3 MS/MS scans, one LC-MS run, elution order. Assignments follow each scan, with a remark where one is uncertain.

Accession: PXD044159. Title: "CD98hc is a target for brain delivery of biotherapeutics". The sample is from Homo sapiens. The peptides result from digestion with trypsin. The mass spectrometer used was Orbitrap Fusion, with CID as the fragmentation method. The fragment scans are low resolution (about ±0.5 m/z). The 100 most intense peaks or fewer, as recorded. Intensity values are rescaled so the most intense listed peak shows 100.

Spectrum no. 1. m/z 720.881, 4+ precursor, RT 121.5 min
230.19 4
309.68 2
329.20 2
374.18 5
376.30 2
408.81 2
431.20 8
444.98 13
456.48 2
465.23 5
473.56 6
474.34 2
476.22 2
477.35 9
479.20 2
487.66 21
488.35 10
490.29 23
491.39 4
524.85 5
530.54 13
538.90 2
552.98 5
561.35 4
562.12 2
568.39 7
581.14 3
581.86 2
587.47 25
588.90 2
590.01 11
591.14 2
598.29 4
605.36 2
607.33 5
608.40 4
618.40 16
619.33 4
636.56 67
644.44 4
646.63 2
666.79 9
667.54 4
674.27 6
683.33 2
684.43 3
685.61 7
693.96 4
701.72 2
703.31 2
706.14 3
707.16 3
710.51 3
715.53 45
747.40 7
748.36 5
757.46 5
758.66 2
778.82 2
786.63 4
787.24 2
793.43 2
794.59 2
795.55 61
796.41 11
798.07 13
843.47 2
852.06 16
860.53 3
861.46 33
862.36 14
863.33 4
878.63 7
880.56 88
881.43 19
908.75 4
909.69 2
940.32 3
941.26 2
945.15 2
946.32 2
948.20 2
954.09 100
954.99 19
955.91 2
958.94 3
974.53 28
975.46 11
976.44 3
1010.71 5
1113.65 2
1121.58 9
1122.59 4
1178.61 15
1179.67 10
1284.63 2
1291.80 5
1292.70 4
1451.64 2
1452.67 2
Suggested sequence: unidentified

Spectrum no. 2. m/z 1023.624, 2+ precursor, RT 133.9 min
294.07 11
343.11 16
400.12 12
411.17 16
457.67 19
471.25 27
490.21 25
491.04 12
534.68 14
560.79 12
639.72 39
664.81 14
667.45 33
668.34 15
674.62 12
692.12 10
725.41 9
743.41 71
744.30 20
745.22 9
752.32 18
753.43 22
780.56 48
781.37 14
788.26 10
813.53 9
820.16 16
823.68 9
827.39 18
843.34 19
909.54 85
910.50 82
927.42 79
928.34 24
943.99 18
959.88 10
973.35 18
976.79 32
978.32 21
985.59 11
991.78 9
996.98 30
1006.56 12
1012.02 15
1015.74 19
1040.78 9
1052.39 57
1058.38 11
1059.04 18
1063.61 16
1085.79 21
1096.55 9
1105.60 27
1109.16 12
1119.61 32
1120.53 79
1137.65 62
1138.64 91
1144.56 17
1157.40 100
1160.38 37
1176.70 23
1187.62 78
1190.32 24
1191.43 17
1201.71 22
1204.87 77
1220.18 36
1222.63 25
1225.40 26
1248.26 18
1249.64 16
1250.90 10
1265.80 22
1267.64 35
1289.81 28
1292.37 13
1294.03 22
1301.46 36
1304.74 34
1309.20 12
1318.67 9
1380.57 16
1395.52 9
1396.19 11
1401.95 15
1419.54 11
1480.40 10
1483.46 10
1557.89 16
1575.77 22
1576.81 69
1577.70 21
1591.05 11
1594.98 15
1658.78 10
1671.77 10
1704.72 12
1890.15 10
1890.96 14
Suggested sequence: [+229.1629]-LQPVLQ[+0.9840]PLPSPGVGGK[+229.1629] [85%]
Formula: C89[13C]8H162N20[15N]2O25
Share of listed intensity explained: 25%
Species: Homo sapiens
Identified fragments:
* 490.21 = y3+
* 743.41 = y6+
* 927.42 = y8+
* 1137.65 = y10+
* 1575.77 = y14+
* 343.11 = b1+
* 471.25 = b2+
* 667.45 = b4+
* 780.56 = b5+
* 909.54 = b6+
* 1006.56 = b7+
* 1119.61 = b8+
* 725.41 = y6-H2O+
* 1249.64 = y11-NH3+
* 1557.89 = y14-H2O+
* 668.34 = b4+ isotope
* 744.30 = y6+ isotope
* 781.37 = b5+ isotope
* 928.34 = y8+ isotope

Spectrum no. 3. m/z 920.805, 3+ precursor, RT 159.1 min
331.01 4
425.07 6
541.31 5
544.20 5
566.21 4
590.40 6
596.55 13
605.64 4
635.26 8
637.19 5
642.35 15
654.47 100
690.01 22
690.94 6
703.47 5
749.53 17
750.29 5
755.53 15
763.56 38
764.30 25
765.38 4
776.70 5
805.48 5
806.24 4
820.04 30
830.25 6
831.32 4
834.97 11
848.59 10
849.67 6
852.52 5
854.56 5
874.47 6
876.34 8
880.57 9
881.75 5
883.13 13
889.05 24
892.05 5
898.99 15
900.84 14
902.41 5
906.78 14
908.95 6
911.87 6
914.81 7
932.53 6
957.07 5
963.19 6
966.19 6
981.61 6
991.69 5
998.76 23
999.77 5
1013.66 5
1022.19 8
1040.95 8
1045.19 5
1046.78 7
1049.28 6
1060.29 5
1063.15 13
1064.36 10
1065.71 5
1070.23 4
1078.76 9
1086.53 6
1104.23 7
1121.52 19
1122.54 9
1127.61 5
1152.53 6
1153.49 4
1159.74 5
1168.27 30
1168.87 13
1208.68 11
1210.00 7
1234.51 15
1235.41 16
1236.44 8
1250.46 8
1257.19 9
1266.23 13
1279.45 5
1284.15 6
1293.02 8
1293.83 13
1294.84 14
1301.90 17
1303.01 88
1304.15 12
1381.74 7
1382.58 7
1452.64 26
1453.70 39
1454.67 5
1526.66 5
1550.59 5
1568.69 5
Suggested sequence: [+229.1629]-NYQEAK[+229.1629]DAFLGSFLYEYSR isolated at M+1 [85%]
Formula: C122[13C]8H189N27[15N]2O37
Share of listed intensity explained: 40%
Species: Bos taurus
Identified fragments:
* 425.07 = y3+
* 830.25 = y6+
* 1121.52 = y9+
* 1234.51 = y10+
* 1381.74 = y11+
* 1452.64 = y12+
* 963.19 = y14++
* 642.35 = y14+++
* 998.76 = y15++
* 1063.15 = y16++
* 1208.68 = y18++
* 635.26 = b3+
* 764.30 = b4+
* 654.47 = b7++
* 690.01 = b8++
* 763.56 = b9++
* 820.04 = b10++
* 848.59 = b11++
* 892.05 = b12++
* 1022.19 = b14++
* 1168.27 = b16++
* 883.13 = b12-H2O++
* 765.38 = b4+ isotope
* 1122.54 = y9+ isotope
* 1382.58 = y11+ isotope